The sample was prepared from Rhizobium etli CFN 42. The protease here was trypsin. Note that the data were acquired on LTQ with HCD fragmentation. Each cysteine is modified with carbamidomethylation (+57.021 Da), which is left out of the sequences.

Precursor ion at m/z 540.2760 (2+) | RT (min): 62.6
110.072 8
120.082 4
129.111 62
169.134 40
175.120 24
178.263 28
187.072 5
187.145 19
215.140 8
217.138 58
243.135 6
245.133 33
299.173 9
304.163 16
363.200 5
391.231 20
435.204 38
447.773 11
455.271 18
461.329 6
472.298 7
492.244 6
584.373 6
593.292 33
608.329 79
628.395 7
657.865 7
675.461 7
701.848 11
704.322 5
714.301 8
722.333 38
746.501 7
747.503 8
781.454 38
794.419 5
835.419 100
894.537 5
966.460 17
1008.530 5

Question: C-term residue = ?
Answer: Arginine (R)

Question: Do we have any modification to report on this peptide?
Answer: The answer is no.

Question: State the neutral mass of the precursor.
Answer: Subtract 1.00728 from the m/z and multiply the result by 2: 1078.537 Da.

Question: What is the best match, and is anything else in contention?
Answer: LMLETESTR [high, 99%]

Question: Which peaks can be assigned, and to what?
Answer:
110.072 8 ?
120.082 4 ?
129.111 62 ?
169.134 40 ?
175.120 24 y1
178.263 28 ?
187.072 5 ?
187.145 19 ?
215.140 8 ?
217.138 58 a2
243.135 6 ?
245.133 33 b2
299.173 9 ?
304.163 16 ?
363.200 5 y3
391.231 20 ?
435.204 38 ?
447.773 11 ?
455.271 18 ?
461.329 6 ?
472.298 7 ?
492.244 6 y4
584.373 6 ?
593.292 33 y5
608.329 79 ?
628.395 7 ?
657.865 7 ?
675.461 7 ?
701.848 11 ?
704.322 5 y6-H2O
714.301 8 ?
722.333 38 y6
746.501 7 ?
747.503 8 ?
781.454 38 ?
794.419 5 ?
835.419 100 y7
894.537 5 ?
966.460 17 y8
1008.530 5 ?

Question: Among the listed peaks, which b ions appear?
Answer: b2.

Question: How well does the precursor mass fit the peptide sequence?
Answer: With a calculated m/z of 540.2737, the error comes to +4.2 ppm.

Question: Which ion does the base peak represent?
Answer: m/z 835.419 is identified as y7, representing the last 7 residues (LETESTR), charge 1+.

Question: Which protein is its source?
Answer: Sulfolipid biosynthesis protein (sqdC, Q2K4L0), residues 187 to 195.